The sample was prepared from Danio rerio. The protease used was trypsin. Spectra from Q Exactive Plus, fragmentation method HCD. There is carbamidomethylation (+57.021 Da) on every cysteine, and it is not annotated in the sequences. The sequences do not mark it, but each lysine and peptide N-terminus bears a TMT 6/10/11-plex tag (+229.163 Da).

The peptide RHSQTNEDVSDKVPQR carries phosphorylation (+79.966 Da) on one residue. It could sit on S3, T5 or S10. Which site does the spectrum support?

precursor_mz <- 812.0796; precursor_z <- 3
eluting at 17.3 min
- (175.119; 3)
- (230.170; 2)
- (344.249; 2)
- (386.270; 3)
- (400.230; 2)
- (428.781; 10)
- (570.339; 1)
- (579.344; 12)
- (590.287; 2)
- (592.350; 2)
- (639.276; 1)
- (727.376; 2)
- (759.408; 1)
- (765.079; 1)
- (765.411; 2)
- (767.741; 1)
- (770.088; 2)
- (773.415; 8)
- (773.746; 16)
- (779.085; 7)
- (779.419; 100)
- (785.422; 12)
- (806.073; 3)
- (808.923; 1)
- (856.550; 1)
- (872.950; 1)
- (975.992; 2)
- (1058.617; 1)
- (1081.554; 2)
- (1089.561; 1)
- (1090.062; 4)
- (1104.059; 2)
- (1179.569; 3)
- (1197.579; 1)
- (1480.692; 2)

The assignment to S3 agrees with y12^2 at 808.923 and y13^2 at 872.950, while the assignment to T5 does not. The evidence from y8^2 at 579.344, b8^2 at 639.276 and y12^2 at 808.923 fits S3 and not S10. The answer is S3, corresponding to RHS(ph)QTNEDVSDKVPQR.

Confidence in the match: high
Peak assignments: 175.119 is y1; 230.170 is tag ion; 386.270 is b1; 400.230 is y3; 428.781 is y5^2; 570.339 is y8-18^2; 579.344 is y8^2; 590.287 is b8-98^2; 592.350 is b3-98; 639.276 is b8^2; 779.419 is parent-98^3; 806.073 is parent-18^3; 808.923 is y12^2; 856.550 is y5; 872.950 is y13^2; 975.992 is y15-98^2; 1058.617 is y7; 1179.569 is b8-98; 1480.692 is b11-98